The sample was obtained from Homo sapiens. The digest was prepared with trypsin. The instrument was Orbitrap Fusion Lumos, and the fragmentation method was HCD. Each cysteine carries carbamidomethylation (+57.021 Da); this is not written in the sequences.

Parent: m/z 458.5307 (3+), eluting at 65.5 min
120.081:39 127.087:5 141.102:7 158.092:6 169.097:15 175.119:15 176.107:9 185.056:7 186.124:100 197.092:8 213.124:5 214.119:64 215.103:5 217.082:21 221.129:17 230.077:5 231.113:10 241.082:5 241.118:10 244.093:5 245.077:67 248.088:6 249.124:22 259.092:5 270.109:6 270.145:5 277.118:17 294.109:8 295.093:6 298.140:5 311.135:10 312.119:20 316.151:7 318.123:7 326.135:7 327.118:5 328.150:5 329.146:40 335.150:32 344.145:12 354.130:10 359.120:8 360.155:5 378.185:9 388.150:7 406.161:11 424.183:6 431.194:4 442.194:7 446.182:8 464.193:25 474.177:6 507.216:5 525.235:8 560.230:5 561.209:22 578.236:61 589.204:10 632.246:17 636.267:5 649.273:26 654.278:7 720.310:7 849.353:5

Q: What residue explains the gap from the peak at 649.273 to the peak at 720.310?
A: The peaks are 71.037 apart, matching alanine (A) with residue mass 71.037.

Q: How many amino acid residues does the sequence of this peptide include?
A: A total of 11 residues.

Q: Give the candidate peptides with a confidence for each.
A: FTFQ(deam)EAANECR
Estimated confidence: 99%

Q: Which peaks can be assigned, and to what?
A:
mz,ion
120.081,immonium F
158.092,y1-NH3
175.119,y1
221.129,a2
231.113,b2-H2O
249.124,b2
318.123,y2-NH3
335.150,y2
378.185,b3-H2O
388.150,internal FQ(deam)E-H2O
406.161,internal FQ(deam)E
446.182,y3-H2O
464.193,y3
525.235,b4
560.230,y4-H2O
561.209,y4-NH3
578.236,y4
632.246,y5-NH3
636.267,b5-H2O
649.273,y5
654.278,b5
720.310,y6
849.353,y7

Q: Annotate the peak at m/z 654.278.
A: At m/z 654.278: b5, corresponding to the first 5 residues (FTFQE), charge 1+.